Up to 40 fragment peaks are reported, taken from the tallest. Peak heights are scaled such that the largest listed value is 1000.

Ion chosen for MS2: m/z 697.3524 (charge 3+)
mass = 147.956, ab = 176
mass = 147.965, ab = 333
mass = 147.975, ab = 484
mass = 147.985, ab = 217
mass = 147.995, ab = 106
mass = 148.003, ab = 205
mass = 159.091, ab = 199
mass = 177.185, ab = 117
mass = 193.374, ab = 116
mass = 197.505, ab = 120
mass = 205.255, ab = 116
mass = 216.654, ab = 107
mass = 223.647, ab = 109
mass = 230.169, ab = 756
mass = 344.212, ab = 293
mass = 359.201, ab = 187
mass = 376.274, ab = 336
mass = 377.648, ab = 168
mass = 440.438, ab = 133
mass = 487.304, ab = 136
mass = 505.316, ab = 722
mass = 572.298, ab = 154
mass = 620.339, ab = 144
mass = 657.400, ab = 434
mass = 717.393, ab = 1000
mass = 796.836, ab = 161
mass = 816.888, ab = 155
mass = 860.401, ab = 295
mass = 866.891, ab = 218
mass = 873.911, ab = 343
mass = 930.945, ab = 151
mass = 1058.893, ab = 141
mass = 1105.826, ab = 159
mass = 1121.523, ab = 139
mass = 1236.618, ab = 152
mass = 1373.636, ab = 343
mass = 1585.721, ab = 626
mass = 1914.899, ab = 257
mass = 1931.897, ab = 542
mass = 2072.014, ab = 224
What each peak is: 376.274 is y1 | 505.316 is y2 | 620.339 is y3 | 717.393 is y4 | 359.201 is y4^2 | 816.888 is y13^2 | 873.911 is y14^2 | 344.212 is b1 | 572.298 is b3 | 860.401 is b6 | 1373.636 is b11 | 1585.721 is b13 | 487.304 is y2-18 | 159.091 is immonium W | 230.169 is tag ion
Potential peptides:
1) [+229.1629]-NNNSSNWGGGRPDEK[+229.1629] (very high)
Modifications: a TMT 6/10/11-plex tag on the N-terminus and a TMT 6/10/11-plex tag on K15
Chemical formula: C81[13C]8H138N26[15N]2O30
Explained intensity: 53%
Cleavages seen: 8 of 14
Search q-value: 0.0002
Taxon: Canis lupus
Neutral mass: 2089.035 Da
Residues whose order the peaks leave open: S4-N6, W7-R11

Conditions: This one is from Canis lupus familiaris. Cleavage enzyme: trypsin. The instrument used was Orbitrap Fusion Lumos.